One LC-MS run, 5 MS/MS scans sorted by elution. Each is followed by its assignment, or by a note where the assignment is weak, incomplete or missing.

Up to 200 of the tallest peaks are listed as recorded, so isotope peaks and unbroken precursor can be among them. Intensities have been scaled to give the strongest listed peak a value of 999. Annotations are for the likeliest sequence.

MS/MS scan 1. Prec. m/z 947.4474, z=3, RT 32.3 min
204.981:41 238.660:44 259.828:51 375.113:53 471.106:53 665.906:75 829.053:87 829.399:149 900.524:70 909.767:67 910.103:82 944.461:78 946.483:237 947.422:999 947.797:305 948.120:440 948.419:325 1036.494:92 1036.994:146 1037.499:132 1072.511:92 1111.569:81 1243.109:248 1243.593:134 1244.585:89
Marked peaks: 1111.569 [y12+], 944.461 [y20++], 1036.494 [y22++], 1243.109 [y27++], 1036.994 [y22++ iso1], 1037.499 [y22++ iso2]
Possible peptides:
1. GGGPSPTSGAPSPSHHSSSGGSSGPAQAPALR | long shot
Observed mass: 2839.320 Da

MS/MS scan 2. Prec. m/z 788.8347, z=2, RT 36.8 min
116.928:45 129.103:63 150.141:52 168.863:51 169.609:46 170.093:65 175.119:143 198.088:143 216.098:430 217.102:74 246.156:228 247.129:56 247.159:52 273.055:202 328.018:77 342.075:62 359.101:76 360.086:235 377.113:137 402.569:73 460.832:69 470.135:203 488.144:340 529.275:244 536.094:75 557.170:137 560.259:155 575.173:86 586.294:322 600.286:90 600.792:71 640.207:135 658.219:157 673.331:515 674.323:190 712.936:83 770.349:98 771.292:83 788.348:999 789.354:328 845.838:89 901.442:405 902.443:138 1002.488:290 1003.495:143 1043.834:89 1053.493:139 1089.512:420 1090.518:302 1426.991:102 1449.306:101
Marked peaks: 175.119 [y1+], 246.156 [y2+], 529.275 [y5+], 586.294 [y6+], 673.331 [y7+], 901.442 [y9+], 1002.488 [y10+], 1089.512 [y11+], 273.055 [b2+], 360.086 [b3+], 488.144 [b4+], 575.173 [b5+], 770.349 [y8-H2O+], 600.286 [y12-H2O++], 342.075 [b3-H2O+], 470.135 [b4-H2O+], 557.170 [b5-H2O+], 658.219 [b6-H2O+], 771.292 [b7-H2O+], 198.088 [int(SQ-H2O)], 216.098 [int(SQ)], 217.102 [int(SQ) iso1], 247.159 [y2+ iso1], 600.792 [y12-H2O++ iso1], 902.443 [y9+ iso1], 1003.495 [y10+ iso1], 1090.518 [y11+ iso1]
Possible peptides:
1. C[Pyro-carbamidomethyl]ESQSTLDSGPGEAR | likely
Observed mass: 1575.655 Da

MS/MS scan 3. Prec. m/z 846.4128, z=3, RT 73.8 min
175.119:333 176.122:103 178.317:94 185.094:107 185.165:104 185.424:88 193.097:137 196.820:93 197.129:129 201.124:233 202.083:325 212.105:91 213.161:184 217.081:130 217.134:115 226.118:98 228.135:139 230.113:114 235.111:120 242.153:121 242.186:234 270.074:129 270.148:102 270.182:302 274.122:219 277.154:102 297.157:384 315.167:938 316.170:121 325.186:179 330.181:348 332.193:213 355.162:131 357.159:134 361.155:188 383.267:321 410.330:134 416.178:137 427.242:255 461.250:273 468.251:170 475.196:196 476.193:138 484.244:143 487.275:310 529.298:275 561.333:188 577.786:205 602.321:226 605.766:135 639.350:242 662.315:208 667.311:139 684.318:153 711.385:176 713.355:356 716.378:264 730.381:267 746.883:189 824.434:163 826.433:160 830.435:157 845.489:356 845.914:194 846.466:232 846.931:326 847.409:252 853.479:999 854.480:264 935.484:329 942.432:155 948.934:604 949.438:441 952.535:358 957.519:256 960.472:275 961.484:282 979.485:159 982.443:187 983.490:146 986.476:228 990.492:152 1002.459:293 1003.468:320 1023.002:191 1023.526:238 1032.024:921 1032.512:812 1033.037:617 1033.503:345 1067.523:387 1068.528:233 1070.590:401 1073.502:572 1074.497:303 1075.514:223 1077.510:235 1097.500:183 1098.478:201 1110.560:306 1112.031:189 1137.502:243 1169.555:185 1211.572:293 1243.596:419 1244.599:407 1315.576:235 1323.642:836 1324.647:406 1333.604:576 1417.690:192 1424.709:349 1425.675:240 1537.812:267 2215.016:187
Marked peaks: 1323.642 [y10+], 662.315 [y10++], 983.490 [y17++], 1032.024 [y18++], 1112.031 [y19++], 202.083 [b2+], 315.167 [b3+], 475.196 [b4+], 1424.709 [b14+], 1537.812 [b15+], 1023.002 [y18-H2O++], 1023.526 [y18-NH3++], 297.157 [b3-H2O+], 982.443 [b10-H2O+], 361.155 [int(SLC[Carbamidomethyl])], 316.170 [b3+ iso1], 1324.647 [y10+ iso1]
Possible peptides:
1. NSLC[Carbamidomethyl]PSGGNILTPLLQQDC[Carbamidomethyl]H[Carbamidomethyl]QK | long shot
Observed mass: 2536.217 Da

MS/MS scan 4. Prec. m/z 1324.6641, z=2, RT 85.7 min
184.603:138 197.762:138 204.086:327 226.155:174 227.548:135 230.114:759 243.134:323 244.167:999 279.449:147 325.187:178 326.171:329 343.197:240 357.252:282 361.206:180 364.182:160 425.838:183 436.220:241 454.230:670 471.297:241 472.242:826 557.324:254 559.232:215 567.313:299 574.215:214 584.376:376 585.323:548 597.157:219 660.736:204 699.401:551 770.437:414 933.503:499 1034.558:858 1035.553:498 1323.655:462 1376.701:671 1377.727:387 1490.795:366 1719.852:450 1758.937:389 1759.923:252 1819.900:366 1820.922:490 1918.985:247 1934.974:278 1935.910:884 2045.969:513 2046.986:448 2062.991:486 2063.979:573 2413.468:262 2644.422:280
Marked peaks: 244.167 [y2+], 357.252 [y3+], 471.297 [y4+], 584.376 [y5+], 699.401 [y6+], 770.437 [y7+], 933.503 [y8+], 1034.558 [y9+], 1376.701 [y12+], 1819.900 [y16+], 2062.991 [y18+], 243.134 [b2+], 472.242 [b4+], 585.323 [b5+], 226.155 [y2-H2O+], 326.171 [b3-H2O+], 454.230 [b4-H2O+], 567.313 [b5-H2O+], 2045.969 [b18-H2O+], 230.114 [int(TQ)], 325.187 [int(NLP)], 343.197 [int(ITQ)], 1035.553 [y9+ iso1], 2046.986 [b18-H2O+ iso1], 2063.979 [y18+ iso1]
Possible peptides:
1. EITQIQDTNDINDITYADLNLPK isolated at M+1 | likely
2. EITQIQDTN[Deamidated]DINDITYADLNLPK | long shot
The extra dalton could be deamidation or an isotope peak.
Observed mass: 2647.314 Da (M+1 peak)

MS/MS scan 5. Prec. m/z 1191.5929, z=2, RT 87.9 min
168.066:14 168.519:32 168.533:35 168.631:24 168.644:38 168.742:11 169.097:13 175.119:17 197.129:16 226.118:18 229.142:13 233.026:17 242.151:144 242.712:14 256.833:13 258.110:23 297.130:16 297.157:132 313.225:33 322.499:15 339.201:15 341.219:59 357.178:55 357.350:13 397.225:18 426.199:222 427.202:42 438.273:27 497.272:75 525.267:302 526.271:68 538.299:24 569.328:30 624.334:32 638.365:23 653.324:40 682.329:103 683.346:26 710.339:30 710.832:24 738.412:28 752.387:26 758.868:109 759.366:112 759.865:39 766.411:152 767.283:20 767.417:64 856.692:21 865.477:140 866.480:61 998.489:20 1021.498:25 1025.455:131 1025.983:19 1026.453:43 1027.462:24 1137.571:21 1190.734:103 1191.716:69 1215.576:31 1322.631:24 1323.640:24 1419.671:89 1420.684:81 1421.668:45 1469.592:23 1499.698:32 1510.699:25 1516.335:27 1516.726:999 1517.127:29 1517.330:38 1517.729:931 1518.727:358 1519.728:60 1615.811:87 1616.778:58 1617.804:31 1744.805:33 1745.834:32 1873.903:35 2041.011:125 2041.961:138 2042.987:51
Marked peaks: 175.119 [y1+], 682.329 [y5+], 1025.455 [y8+], 1322.631 [y11+], 1419.671 [y12+], 710.339 [y12++], 1516.726 [y13+], 758.868 [y13++], 1615.811 [y14+], 1744.805 [y15+], 1873.903 [y16+], 2041.961 [y18+], 1021.498 [y18++], 242.151 [b3+], 341.219 [b4+], 438.273 [b5+], 638.365 [b7+], 1499.698 [y13-NH3+], 313.225 [a4+], 169.097 [int(PA)], 197.129 [int(VP)], 526.271 [int(PTVPM)], 759.366 [y13++ iso1], 759.865 [y13++ iso2], 1026.453 [y8+ iso1], 1027.462 [y8+ iso2], 1323.640 [y11+ iso1], 1420.684 [y12+ iso1], 1517.729 [y13+ iso1], 1518.727 [y13+ iso2], 1519.728 [y13+ iso3]
Possible peptides:
1. GAIVPAQ[Deamidated]EVPPPTVPMDYSWAR | long shot
2. GAIVPAQEVPPPTVPMDYSWAR isolated at M+1 | long shot
Observed mass: 2381.171 Da

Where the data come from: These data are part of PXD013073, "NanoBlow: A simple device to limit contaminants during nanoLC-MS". Derived from Mus musculus. Protease for the digest: trypsin. Fragmentation: HCD; instrument: Q Exactive.